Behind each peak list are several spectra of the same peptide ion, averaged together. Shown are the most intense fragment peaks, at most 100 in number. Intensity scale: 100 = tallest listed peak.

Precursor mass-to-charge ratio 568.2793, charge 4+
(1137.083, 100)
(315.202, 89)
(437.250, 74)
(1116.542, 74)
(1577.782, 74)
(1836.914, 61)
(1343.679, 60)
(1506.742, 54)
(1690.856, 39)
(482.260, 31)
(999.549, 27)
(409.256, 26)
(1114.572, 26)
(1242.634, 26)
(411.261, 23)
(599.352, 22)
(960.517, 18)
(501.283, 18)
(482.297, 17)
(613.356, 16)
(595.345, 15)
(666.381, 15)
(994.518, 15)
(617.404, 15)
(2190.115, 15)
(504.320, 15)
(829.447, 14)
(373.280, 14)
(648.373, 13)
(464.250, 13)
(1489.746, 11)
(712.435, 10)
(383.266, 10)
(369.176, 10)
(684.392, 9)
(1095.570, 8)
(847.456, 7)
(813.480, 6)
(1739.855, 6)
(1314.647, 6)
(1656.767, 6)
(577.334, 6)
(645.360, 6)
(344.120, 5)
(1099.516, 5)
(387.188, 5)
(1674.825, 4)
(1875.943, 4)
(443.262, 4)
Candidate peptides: {"TTPSIIAYT(ph)QDGETLVGQPAK": 0.40, "TTPSIIAY(ph)TQDGETLVGQPAK": 0.25, "TT(ph)PSIIAYTQDGETLVGQPAK": 0.15, "T(ph)TPSIIAYTQDGETLVGQPAK": 0.05}
The site of the modification is ambiguous.
Species: Escherichia coli
Peaks accounted for under the best match: y3+ = 315.202, b4-H2O+ = 369.176, b4+ = 387.188, int PSII = 411.261, y4+ = 443.262, b5-H2O+ = 482.260, int PSIIA = 482.297, b6-H2O+ = 595.345, y6+ = 599.352, b6+ = 613.356, int PSIIAY = 645.360, b7-H2O+ = 666.381, b7+ = 684.392, y7+ = 712.435, y8+ = 813.480, b8-H2O+ = 829.447, b8+ = 847.456, y10+ = 999.549, y11+ = 1114.572, y12+ = 1242.634

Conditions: The sample material stems from Escherichia coli. Precursors were fragmented using HCD.